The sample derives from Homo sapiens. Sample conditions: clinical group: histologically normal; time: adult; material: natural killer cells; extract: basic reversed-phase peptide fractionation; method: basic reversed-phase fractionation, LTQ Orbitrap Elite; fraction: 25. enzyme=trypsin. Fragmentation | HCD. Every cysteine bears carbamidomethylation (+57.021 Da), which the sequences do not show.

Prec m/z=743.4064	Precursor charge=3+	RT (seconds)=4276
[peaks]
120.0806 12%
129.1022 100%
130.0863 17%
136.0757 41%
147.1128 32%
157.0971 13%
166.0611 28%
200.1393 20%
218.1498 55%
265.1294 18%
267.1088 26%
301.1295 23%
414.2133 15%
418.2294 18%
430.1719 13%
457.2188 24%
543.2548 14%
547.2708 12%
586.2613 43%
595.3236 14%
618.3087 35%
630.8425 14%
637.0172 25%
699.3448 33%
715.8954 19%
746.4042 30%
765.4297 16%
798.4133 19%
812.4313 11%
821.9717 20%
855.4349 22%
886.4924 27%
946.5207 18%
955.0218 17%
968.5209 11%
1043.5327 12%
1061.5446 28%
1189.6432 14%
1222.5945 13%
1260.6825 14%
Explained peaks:
  129.1022 a1
  130.0863 y1-NH3
  136.0757 immonium Y
  147.1128 y1
  157.0971 b1
  200.1393 y2-H2O
  218.1498 y2
  267.1088 HE internal
  301.1295 YH internal
  418.2294 y4
  430.1719 YHE internal
  457.2188 b3
  543.2548 YHEL internal
  547.2708 y5
  586.2613 b4
  595.3236 y11^2
  618.3087 y6
  630.8425 y12^2
  637.0172 y18^3
  699.3448 b5
  715.8954 y14^2
  746.4042 y7
  765.4297 y15^2
  798.4133 b6
  821.9717 y16^2
  855.4349 b7
  886.4924 y17^2
  946.5207 y9
  955.0218 y18^2
  968.5209 b8
  1043.5327 y10-H2O
  1061.5446 y10
  1189.6432 y11
  1260.6825 y12
Possible peptides:
* (carb)-LYHELVGLAKDSLKAEAEAK - 99%
Mods: carbamylation on the N-terminus; Formula: C99H162N26O32; Precursor error: +5.6 ppm; Intensity explained: 90%; Taxon: Homo sapiens; Measured neutral mass: 2227.197 Da